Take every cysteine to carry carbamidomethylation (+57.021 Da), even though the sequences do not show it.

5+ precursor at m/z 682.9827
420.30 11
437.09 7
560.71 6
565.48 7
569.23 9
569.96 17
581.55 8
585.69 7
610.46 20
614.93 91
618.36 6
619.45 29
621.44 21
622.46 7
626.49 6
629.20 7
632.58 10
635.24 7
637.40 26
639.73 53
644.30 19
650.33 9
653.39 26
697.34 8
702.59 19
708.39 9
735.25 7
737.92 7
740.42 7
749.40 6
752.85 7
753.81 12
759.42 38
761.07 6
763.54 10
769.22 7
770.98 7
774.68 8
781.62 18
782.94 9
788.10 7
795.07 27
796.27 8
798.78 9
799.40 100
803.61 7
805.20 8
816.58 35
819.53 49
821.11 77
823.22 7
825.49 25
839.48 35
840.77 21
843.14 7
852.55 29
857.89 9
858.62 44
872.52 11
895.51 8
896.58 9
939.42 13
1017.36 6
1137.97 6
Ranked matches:
- (+42.01)-TKNPVDHTLIIEPPVRLHGDPTVPKPNIASL (good, 90%)
Chemical formula: C154H252N42O45
Calculated monoisotopic mass: 3409.8722 Da
Mass error: +1.4 ppm
Matched intensity: 20%
Cleavages seen: 7 of 30
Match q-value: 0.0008
Assigned peaks: 420.30 [y8++]; 626.49 [y12++]; 697.34 [b6]; 702.59 [b12++]; 759.42 [b20+++]; 799.40 [b14++]; 839.48 [y8]; 857.89 [y16++]

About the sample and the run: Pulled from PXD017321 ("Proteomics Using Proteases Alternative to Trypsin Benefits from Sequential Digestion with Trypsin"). Organism(s): Schizosaccharomyces pombe OY26. Recorded for this sample: strain: oy26; material: whole cell lysate; extract: in-gel digest with AspN. Cleavage enzyme: Asp-N. Measured on LTQ Orbitrap Elite (CID). MS2 resolution: low (0.5 m/z tolerance).